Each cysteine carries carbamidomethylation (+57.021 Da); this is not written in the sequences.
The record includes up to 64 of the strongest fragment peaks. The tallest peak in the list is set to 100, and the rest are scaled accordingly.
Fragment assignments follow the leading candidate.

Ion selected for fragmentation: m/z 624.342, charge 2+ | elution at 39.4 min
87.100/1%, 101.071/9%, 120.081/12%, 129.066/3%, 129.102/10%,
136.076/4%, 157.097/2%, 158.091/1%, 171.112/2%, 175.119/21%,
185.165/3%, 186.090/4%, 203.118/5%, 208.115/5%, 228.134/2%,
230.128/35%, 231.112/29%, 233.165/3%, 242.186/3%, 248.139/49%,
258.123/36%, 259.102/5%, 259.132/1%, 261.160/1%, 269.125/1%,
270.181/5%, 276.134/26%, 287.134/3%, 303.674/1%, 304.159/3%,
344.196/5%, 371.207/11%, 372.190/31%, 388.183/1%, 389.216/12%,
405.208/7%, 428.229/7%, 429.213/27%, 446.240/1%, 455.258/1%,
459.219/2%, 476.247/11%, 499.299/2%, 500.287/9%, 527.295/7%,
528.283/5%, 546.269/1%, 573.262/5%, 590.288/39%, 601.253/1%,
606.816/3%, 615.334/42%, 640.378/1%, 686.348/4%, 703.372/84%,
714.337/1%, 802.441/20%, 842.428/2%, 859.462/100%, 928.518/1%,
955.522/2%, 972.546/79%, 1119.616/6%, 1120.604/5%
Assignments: 859.462 is y8; 703.372 is y6; 972.546 is y9; 248.139 is a2; 615.334 is parent-H2O 2+; 590.288 is y5; 258.123 is b2-H2O; 372.190 is b3-NH3; 429.213 is b4-NH3; 276.134 is b2; 175.119 is y1; 802.441 is y7; 120.081 is immonium F; 389.216 is b3; 476.247 is y4; 371.207 is b3-H2O; 129.102 is int. GV-CO; 101.071 is a1; 428.229 is b4-H2O; 527.295 is b5-H2O; 405.208 is y3; 1119.616 is y10; 573.262 is y5-NH3; 528.283 is b5-NH3; 270.181 is int. LGV; 686.348 is y6-NH3; 304.159 is y2; 233.165 is int. FL-CO; 287.134 is y2-NH3; 171.112 is int. LG; 842.428 is y8-NH3; 228.134 is int. IN; 955.522 is y9-NH3; 157.097 is int. GV; 459.219 is y4-NH3; 388.183 is y3-NH3; 446.240 is b4; 640.378 is b6-H2O; 158.091 is y1-NH3; 261.160 is int. FL
Match: QFLGVINATER
How sure: near certain
Calculated mass: 1246.6670 Da; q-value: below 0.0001; Stretches of unproven order: none

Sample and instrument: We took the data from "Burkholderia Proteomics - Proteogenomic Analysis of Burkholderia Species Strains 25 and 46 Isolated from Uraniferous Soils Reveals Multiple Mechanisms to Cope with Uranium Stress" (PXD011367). Taxon: Burkholderia sp. H5.7(2011). Recorded for this sample: strain: SRS-46; genome: SAMN08567954; material: cells; treatment: uranyl nitrate; dose: 1000 µM uranium; time: 1 day; medium: 4 M medium with 0.04% yeast extract. Protease for the digest: trypsin. Acquisition instrument: Q Exactive.